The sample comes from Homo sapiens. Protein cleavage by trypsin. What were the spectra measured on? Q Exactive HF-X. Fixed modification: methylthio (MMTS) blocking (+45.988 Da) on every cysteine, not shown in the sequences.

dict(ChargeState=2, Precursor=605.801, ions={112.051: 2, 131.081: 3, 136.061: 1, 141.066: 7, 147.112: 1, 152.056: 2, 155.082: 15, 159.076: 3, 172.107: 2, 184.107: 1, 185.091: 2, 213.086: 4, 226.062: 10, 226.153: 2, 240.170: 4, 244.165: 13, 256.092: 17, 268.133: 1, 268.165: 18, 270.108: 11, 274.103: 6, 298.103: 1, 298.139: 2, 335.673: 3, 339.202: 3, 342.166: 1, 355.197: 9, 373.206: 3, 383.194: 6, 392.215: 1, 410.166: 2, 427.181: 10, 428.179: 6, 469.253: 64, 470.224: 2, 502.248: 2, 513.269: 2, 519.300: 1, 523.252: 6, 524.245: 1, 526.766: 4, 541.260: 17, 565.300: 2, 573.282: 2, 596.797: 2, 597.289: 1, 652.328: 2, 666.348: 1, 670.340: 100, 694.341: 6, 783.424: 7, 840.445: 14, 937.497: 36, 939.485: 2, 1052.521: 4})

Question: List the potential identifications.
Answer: ASDPGLPAEEPK (99%)

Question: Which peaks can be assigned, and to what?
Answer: 131.08 (a2), 141.07 (b2-18), 147.11 (y1), 155.08 (int. PG), 159.08 (b2), 185.09 (int. DP-28), 213.09 (int. DP), 226.15 (y2-18), 244.17 (y2), 256.09 (b3-18), 268.17 (int. PGL), 270.11 (int. DPG), 274.10 (b3), 298.14 (int. PAE), 335.67 (y6(2+)), 339.20 (int. GLPA), 355.20 (y3-18), 373.21 (y3), 383.19 (int. DPGL), 392.22 (y7(2+)), 410.17 (b5-18), 427.18 (int. PAEE), 428.18 (b5), 469.25 (y9(2+)), 502.25 (y4), 513.27 (a6), 523.25 (b6-18), 526.77 (y10(2+)), 541.26 (b6), 565.30 (int. PGLPAE), 573.28 (y5), 596.80 (prec-18(2+)), 597.29 (prec-17(2+)), 652.33 (y6-18), 670.34 (y6), 783.42 (y7), 840.45 (y8), 937.50 (y9), 1052.52 (y10)

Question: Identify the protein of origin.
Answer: Multifunctional protein CAD (CAD, P27708), residues 1858 to 1869.

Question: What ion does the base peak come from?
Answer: m/z 670.340 is y6: the last 6 residues (PAEEPK), charge 1+.